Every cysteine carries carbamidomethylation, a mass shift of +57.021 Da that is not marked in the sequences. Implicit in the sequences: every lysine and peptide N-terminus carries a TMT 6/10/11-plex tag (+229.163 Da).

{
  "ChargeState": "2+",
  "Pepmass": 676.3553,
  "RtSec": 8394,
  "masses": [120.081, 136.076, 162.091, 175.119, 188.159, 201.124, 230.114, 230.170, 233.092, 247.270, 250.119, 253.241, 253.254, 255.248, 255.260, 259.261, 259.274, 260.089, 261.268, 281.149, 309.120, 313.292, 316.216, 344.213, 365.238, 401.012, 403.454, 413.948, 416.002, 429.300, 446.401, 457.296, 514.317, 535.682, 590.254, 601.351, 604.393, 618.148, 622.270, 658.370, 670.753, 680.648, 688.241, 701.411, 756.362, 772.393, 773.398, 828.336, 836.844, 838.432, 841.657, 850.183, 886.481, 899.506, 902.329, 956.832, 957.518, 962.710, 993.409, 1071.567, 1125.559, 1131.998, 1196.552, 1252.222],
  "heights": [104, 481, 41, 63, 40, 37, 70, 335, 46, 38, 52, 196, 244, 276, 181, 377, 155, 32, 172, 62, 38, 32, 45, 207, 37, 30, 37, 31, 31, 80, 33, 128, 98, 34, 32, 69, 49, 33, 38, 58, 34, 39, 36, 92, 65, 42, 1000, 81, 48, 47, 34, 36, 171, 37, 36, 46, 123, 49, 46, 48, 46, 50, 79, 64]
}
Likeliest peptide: NIGSGDIANYV
Estimated probability: 0.99
Other possibilities: none close
Formula: C56[13C]4H95N14[15N]O20
Monoisotopic mass: 1350.6982 Da
Mass error: -1.6 ppm
Share of listed intensity explained: 45%
Measured neutral mass: 1350.696 Da
Specificity: one end was not made by the enzyme
Order not shown by the fragments: Y10-V11
Marked peaks:
773.398	b6
136.076	Imm-Y
230.170	whole tag
344.213	b1
886.481	b7
457.296	b2
957.518	b8
514.317	b3
429.300	a2
601.351	b4
281.149	y2
658.370	b5
1071.567	b9
316.216	a1
260.089	internal SGD

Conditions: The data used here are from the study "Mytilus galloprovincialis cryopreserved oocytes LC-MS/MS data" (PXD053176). The sample material stems from Mytilus galloprovincialis. Recorded for this sample: material: oocytes; multiplexed conditions: seawater control, DMSO 1.5 M, ethylene glycol 1.5 M, each cryoprotectant with flash freezing or monitored slow freezing; fraction: 3. Proteolysis: trypsin. Instrument = LTQ Orbitrap Elite.